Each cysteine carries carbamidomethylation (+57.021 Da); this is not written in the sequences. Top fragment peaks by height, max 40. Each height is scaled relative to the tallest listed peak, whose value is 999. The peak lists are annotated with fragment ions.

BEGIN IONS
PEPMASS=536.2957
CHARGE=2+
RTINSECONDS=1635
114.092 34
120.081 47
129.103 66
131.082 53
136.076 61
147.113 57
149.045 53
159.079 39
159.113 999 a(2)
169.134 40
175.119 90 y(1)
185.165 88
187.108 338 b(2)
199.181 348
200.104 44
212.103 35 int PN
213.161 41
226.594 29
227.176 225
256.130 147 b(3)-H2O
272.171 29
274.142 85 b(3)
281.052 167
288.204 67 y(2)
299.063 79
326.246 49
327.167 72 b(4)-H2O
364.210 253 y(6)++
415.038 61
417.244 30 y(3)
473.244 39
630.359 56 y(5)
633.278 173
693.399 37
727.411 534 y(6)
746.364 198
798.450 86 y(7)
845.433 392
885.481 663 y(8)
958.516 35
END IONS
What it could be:
#1 SVSAPNVELR (99%)
Modifications: none | Monoisotopic mass: 1070.5720 Da | Precursor error: +4.5 ppm | Cleavages seen: 7 of 9 | Observed mass: 1070.577 Da | Order not shown by the fragments: S1-V2, N6-V7

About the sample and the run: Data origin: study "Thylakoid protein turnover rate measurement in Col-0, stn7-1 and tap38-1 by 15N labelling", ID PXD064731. Sampled organism(s): Arabidopsis thaliana. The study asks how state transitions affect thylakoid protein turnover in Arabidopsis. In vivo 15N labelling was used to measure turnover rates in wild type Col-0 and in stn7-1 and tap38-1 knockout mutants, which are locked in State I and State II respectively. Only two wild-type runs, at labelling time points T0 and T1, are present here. Sample details: strain: Col-0; genotype: wild type; treatment: 15N metabolic labelling. Digestion enzyme: trypsin. The mass spectrometer used was Orbitrap Exploris 240, with HCD as the fragmentation method.